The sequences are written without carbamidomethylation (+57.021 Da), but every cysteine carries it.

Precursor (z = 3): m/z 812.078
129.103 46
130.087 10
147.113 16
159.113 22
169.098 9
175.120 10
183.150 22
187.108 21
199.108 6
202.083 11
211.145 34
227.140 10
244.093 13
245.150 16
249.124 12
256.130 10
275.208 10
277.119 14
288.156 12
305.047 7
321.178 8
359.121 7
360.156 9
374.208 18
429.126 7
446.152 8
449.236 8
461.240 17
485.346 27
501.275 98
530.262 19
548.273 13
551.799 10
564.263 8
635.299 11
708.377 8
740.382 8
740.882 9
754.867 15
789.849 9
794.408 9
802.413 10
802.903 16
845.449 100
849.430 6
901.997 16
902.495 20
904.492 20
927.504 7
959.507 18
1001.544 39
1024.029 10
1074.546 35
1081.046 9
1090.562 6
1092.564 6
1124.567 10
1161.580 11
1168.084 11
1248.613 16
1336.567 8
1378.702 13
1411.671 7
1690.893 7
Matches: {"VSSNEDLPISM[Oxidation]ENPYKEPLKK": "99%"}
PTMs: oxidation on M11
Chemical formula: C106H172N26O37S
Source protein: Small ribosomal subunit protein bS18m (MRPS18C, Q9Y3D5)
Location: 44-64
Species: Homo sapiens
Neutral mass: 2433.212 Da
Order not fixed by the main ion series: P8-I9, S10-E17, P18-L19
Labelled peaks: 147.113 (y1) | 275.208 (y2) | 485.346 (y4) | 740.382 (y12²⁺) | 845.449 (y14²⁺) | 901.997 (y15²⁺) | 959.507 (y16²⁺) | 1024.029 (y17²⁺) | 1081.046 (y18²⁺) | 1124.567 (y19²⁺) | 1168.084 (y20²⁺) | 187.108 (b2) | 129.103 (y1-H2O) | 130.087 (y1-NH3) | 927.504 (y16-CH4SO²⁺) | 1092.564 (y19-CH4SO²⁺) | 169.098 (b2-H2O) | 256.130 (b3-H2O) | 159.113 (a2) | 359.121 (internal NED) | 446.152 (internal SNED) | 740.882 (y12²⁺ iso1) | 902.495 (y15²⁺ iso1)

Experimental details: Source species: Homo sapiens. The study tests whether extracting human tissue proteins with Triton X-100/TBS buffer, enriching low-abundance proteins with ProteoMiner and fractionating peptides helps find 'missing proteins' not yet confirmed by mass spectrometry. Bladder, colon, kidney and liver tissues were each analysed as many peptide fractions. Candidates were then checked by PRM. Recorded for this sample: material: bladder tissue; method: LC-MS/MS, Q Exactive HF. Tandem mass spectra were obtained by HCD.